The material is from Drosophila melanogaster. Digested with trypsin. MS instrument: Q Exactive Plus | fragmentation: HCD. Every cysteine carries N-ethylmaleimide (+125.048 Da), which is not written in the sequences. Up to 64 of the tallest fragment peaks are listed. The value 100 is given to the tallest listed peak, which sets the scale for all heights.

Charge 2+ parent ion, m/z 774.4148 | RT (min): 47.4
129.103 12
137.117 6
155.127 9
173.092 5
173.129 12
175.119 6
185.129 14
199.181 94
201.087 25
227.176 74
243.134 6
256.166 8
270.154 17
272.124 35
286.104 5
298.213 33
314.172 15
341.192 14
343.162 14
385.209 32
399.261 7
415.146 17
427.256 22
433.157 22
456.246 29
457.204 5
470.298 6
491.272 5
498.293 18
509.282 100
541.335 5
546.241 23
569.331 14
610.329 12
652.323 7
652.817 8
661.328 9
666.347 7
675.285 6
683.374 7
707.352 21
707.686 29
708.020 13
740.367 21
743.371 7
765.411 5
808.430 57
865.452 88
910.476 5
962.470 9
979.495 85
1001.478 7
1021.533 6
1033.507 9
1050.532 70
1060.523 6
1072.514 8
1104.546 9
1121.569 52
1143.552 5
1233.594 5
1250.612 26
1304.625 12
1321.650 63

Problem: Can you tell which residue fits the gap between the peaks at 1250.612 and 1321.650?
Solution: For a gap of 71.038, the match is alanine (A), with residue mass 71.037.

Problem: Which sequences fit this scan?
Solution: IIAEAANGPTTPAADK(+8.01) (99%)

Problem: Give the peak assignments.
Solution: y(5)+ at 509.28, a(2)+ at 199.18, y(9)+ at 865.45, y(10)+ at 979.50, b(2)+ at 227.18, y(11)+ at 1050.53, y(14)+ at 1321.65, y(8)+ at 808.43, y(12)+ at 1121.57, internal AEA at 272.12, b(3)+ at 298.21, internal IAEA at 385.21, y(13)+ at 1250.61, internal AE at 201.09, b(4)+ at 427.26, b(5)+ at 498.29, y(2)+ at 270.15, internal IAE at 314.17, b(6)+ at 569.33, internal AEAA at 343.16, y(3)+ at 341.19, internal IA at 185.13, y(14)-NH3+ at 1304.63, y(6)+ at 610.33, y(11)-NH3+ at 1033.51, y(10)-NH3+ at 962.47, y(1)+ at 155.13, y(14)++ at 661.33, y(12)-NH3+ at 1104.55, y(14)-NH3++ at 652.82, b(7)+ at 683.37, a(4)+ at 399.26, y(14)-H2O++ at 652.32, b(7)-NH3+ at 666.35, a(5)+ at 470.30, b(11)-H2O+ at 1021.53, y(1)-H2O+ at 137.12, p-H2O++ at 765.41, y(5)-H2O+ at 491.27, y(13)-NH3+ at 1233.59, a(6)+ at 541.34, internal AE-CO at 173.09

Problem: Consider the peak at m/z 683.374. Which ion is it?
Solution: The peak at m/z 683.374 is b(7)+: the first 7 residues (IIAEAAN), charge 1+.